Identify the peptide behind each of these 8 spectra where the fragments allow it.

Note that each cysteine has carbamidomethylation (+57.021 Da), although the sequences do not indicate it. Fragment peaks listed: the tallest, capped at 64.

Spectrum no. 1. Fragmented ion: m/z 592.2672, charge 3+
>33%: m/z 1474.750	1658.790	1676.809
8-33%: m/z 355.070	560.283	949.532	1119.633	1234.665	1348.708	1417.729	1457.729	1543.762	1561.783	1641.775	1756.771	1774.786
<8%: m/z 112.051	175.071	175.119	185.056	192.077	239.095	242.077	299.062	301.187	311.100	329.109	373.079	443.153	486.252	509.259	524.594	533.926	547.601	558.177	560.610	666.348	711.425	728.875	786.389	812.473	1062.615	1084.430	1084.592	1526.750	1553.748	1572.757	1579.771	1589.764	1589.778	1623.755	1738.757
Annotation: 175.12 -> y1, 711.43 -> y6, 812.47 -> y7, 949.53 -> y8, 1062.62 -> y9, 1119.63 -> y10, 1234.67 -> y11, 1348.71 -> y12, 666.35 -> y12-NH3++, 1417.73 -> y13-H2O, 1474.75 -> y14-H2O, 1561.78 -> y15-H3PO4, 185.06 -> b2-H3PO4, 242.08 -> b3-H3PO4, 329.11 -> b4-H3PO4, 443.15 -> b5-H3PO4, 558.18 -> b6-H3PO4, 1774.79 -> parent
ID: DS[+79.9663]GSNDGLHTPSRPVR (fair, 65%); alternatively DSGS[+79.9663]NDGLHTPSRPVR (speculative, 35%)
Neutral mass: 1773.780 Da

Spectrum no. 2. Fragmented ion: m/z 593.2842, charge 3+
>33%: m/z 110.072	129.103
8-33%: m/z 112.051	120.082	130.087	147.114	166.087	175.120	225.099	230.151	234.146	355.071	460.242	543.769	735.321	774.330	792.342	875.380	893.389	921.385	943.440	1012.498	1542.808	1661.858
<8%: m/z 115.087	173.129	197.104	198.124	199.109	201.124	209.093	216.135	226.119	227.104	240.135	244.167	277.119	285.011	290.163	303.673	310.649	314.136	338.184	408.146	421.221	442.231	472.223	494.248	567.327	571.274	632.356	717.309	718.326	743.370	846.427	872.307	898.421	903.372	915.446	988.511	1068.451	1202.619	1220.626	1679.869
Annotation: 147.11 -> y1, 234.15 -> y2, 460.24 -> y4, 718.33 -> y6, 846.43 -> y7, 225.10 -> b2, 338.18 -> b3, 567.33 -> b5, 129.10 -> y1-H2O, 130.09 -> y1-NH3, 216.14 -> y2-H2O, 442.23 -> y4-H2O, 571.27 -> y5-H2O, 915.45 -> y8-H3PO4, 1012.50 -> y9-H3PO4, 1542.81 -> y14-H3PO4, 421.22 -> b4-H2O, 1220.63 -> b11-H3PO4, 197.10 -> a2, 314.14 -> internal PES, 110.07 -> imm. H
ID: HSLTKTPS[+79.9663]KEEPESK (fair, 65%); alternatively HSLTKT[+79.9663]PSKEEPESK (speculative, 35%)
Neutral mass: 1776.831 Da

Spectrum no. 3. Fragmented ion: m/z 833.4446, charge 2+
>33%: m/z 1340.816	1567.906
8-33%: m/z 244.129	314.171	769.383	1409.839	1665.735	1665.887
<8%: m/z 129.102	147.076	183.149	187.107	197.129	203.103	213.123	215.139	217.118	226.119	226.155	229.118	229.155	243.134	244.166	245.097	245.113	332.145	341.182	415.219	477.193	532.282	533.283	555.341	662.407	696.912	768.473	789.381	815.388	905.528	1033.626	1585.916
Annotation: 768.47 -> y7, 905.53 -> y8, 1033.63 -> y9, 1340.82 -> y12, 662.41 -> y12-NH3++, 1409.84 -> y13-H3PO4, 1665.89 -> parent
ID: SAS[+79.9663]PPIKHPIAQAIR (tentative, 50%); alternatively S[+79.9663]ASPPIKHPIAQAIR (speculative, 35%)
Neutral mass: 1664.875 Da

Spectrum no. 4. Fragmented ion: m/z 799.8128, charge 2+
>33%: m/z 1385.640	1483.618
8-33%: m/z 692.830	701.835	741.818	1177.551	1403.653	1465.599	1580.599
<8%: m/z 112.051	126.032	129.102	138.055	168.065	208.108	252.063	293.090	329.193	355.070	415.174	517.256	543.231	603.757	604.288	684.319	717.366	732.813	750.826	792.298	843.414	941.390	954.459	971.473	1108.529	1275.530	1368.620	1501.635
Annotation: 329.19 -> y3, 517.26 -> y5, 604.29 -> y6, 717.37 -> y7, 941.39 -> y9, 603.76 -> y11++, 843.41 -> y9-H3PO4, 971.47 -> y10-H3PO4, 1108.53 -> y11-H3PO4, 1275.53 -> y12-H3PO4, 208.11 -> b2-H2O, 750.83 -> parent-H3PO4++
ID: QPS[+79.9663]HQGS[+79.9663]ISGMGPR (good, 90%)
Mods: phosphorylation on S3 and phosphorylation on S7 | Explained intensity: 13% | Cleavages seen: 6 of 13 | Neutral mass: 1597.611 Da

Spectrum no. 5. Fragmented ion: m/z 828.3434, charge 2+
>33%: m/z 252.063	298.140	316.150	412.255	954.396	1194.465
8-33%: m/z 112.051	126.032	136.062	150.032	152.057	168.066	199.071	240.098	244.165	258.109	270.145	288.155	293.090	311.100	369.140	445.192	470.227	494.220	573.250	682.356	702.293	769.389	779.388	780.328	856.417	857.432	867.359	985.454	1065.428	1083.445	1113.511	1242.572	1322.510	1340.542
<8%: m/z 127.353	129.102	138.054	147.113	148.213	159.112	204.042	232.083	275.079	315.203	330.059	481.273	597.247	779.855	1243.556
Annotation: 147.11 -> y1, 315.20 -> y3, 412.26 -> y4, 780.33 -> y7, 867.36 -> y8, 954.40 -> y9, 1083.45 -> y10, 1340.54 -> y12, 316.15 -> b3, 445.19 -> b4, 573.25 -> b5, 702.29 -> b6, 129.10 -> y1-H2O, 481.27 -> y5-H3PO4, 682.36 -> y7-H3PO4, 769.39 -> y8-H3PO4, 856.42 -> y9-H3PO4, 985.45 -> y10-H3PO4, 1065.43 -> y10-H2O, 1113.51 -> y11-H3PO4, 1194.47 -> y11-NH3, 597.25 -> y11-H2O++, 1242.57 -> y12-H3PO4, 199.07 -> b2-H2O, 298.14 -> b3-H2O, 288.16 -> a3, 240.10 -> internal EQ-H2O, 258.11 -> internal EQ
ID: [+42.0106]-SSVEQESSSNS[+79.9663]PPAK (good, 95%)
Mods: acetylation on the N-terminus and phosphorylation on S11 | Explained intensity: 70% | Cleavages seen: 9 of 14 | Neutral mass: 1654.672 Da

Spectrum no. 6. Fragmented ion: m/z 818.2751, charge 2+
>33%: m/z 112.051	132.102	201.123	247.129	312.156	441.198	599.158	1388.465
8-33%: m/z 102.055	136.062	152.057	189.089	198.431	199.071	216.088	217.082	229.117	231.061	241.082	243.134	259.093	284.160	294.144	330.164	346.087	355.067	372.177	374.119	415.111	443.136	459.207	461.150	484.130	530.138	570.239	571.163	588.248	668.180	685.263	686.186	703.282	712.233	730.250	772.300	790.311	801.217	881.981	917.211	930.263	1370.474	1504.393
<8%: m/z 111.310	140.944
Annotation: 132.10 -> y1, 247.13 -> y2, 217.08 -> b2, 330.16 -> b3, 459.21 -> b4, 588.25 -> b5, 703.28 -> b6, 790.31 -> b7, 229.12 -> y2-H2O, 199.07 -> b2-H2O, 312.16 -> b3-H2O, 441.20 -> b4-H2O, 570.24 -> b5-H2O, 685.26 -> b6-H2O, 772.30 -> b7-H2O, 102.06 -> a1, 189.09 -> a2, 201.12 -> internal SL, 231.06 -> internal DD, 241.08 -> internal EE-H2O, 243.13 -> internal LE, 259.09 -> internal EE, 346.09 -> internal DDD, 372.18 -> internal LEE, 374.12 -> internal EED, 461.15 -> internal EEDS
ID: ESLEEDSS[+79.9663]SDDDDI (tentative, 50%); alternatively ESLEEDSSS[+79.9663]DDDDI (tentative, 45%)
Neutral mass: 1634.536 Da

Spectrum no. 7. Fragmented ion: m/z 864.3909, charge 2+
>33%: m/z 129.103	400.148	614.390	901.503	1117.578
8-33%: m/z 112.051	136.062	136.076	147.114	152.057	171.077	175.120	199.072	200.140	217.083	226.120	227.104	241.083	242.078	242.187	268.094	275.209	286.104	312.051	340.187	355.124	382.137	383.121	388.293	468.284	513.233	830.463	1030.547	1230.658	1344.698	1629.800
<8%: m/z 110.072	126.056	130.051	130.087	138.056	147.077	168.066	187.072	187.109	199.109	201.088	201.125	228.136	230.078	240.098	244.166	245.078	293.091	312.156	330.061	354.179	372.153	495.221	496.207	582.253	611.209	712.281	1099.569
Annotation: 147.11 -> y1, 275.21 -> y2, 388.29 -> y3, 614.39 -> y5, 830.46 -> y7, 901.50 -> y8, 1030.55 -> y9, 1117.58 -> y10, 1230.66 -> y11, 1344.70 -> y12, 611.21 -> b5, 129.10 -> y1-H2O, 130.09 -> y1-NH3, 1099.57 -> y10-H2O, 171.08 -> b2-H3PO4, 286.10 -> b3-H3PO4, 400.15 -> b4-H3PO4, 513.23 -> b5-H3PO4, 199.07 -> internal TD-H2O, 199.11 -> internal EP-CO, 200.14 -> internal NL-CO, 201.09 -> internal EA, 201.13 -> internal LS, 217.08 -> internal TD, 227.10 -> internal EP, 228.14 -> internal NL, 230.08 -> internal DN, 242.19 -> internal LK, 340.19 -> internal PEL, 468.28 -> internal PELK
ID: S[+79.9663]TDNLSEASEPELKK (fair, 70%); alternatively ST[+79.9663]DNLSEASEPELKK (speculative, 30%)
Neutral mass: 1726.767 Da

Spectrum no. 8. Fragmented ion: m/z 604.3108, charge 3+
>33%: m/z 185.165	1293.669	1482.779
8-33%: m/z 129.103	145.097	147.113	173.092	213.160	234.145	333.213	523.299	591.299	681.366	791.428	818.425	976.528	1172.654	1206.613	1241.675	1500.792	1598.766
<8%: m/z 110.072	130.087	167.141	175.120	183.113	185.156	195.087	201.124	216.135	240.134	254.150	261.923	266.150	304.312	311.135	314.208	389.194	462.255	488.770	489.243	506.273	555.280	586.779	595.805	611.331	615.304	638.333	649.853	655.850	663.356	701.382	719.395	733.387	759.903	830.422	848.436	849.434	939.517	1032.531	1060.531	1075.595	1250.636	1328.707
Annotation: 147.11 -> y1, 234.15 -> y2, 333.21 -> y3, 462.26 -> y4, 591.30 -> y5, 719.40 -> y6, 848.44 -> y7, 976.53 -> y8, 488.77 -> y8++, 1075.60 -> y9, 1172.65 -> y10, 1598.77 -> y14, 213.16 -> b2, 314.21 -> b3, 129.10 -> y1-H2O, 130.09 -> y1-NH3, 216.14 -> y2-H2O, 701.38 -> y6-H2O, 830.42 -> y7-H2O, 1241.68 -> y11-H3PO4, 1328.71 -> y12-H3PO4, 1500.79 -> y14-H3PO4, 185.17 -> a2, 145.10 -> internal TA-CO, 173.09 -> internal TA, 183.11 -> internal VT-H2O, 201.12 -> internal VT
ID: IVTASS[+79.9663]PVKEKEEVSK (good, 90%); alternatively IVTAS[+79.9663]SPVKEKEEVSK (speculative, 10%)
Mods: phosphorylation on S6 | Explained intensity: 55% | Cleavages seen: 12 of 15 | Neutral mass: 1809.911 Da

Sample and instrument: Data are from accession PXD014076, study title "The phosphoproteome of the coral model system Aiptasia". Sample source (organism): Exaiptasia diaphana. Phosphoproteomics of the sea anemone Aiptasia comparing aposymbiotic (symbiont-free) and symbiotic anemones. Proteolysis: trypsin. Note that fragments of known charge are reported as if singly charged.